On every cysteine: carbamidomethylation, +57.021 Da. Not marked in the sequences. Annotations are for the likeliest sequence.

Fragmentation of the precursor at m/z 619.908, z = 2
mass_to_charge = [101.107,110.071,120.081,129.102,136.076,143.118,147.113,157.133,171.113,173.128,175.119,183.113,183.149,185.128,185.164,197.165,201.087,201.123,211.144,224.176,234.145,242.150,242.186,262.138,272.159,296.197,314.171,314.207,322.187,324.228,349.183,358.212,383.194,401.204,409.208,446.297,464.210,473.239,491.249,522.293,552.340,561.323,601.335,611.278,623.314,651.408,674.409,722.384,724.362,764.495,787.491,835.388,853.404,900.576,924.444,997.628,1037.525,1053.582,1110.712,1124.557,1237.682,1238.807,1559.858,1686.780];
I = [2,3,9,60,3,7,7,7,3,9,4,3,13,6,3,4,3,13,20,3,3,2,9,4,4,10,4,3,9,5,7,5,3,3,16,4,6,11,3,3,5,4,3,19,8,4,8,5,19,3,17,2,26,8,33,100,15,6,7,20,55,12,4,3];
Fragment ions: 147.113 (y1 +K), 234.145 (y2 +S), 446.297 (y4 +VL), 561.323 (y5 +D), 674.409 (y6 +I), 787.491 (y7 +L), 900.576 (y8 +L), 997.628 (y9 +P), 1110.712 (y10 +L), 242.186 (b2 +KL), 129.102 (y1-H2O), 272.159 (y5-H2O++), 224.176 (b2-H2O), 101.107 (a1), 1238.807 (prec), 324.228 (LPL internal), 552.340 (PLLID internal), 651.408 (PLLIDV internal)
ID: KLPLLIDVLSK
Probability: 0.99
Modified residues: none | Calculated monoisotopic mass: 1237.8010 Da | Explained intensity: 39% | Observed mass: 1237.801 Da

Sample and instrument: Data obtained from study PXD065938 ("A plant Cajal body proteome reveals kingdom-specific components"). The origin of the sample is Nicotiana benthamiana. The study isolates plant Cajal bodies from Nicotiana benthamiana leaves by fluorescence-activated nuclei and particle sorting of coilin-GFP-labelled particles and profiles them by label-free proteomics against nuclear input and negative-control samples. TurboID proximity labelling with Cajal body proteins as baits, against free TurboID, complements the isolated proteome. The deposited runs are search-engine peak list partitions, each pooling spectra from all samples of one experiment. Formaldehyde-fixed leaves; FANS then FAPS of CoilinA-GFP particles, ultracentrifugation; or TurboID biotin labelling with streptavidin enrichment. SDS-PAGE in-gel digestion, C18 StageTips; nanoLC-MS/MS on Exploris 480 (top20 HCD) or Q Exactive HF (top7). Experimental condition: material: leaf nuclear fractions and isolated Cajal bodies; extract: fluorescence-activated sorted nuclei and particles, crosslink reversed; method: label-free, Orbitrap Exploris 480, top20 HCD; pooled peak list. Enzyme: trypsin. Fragments with a clear isotope pattern were recalculated as singly charged ions.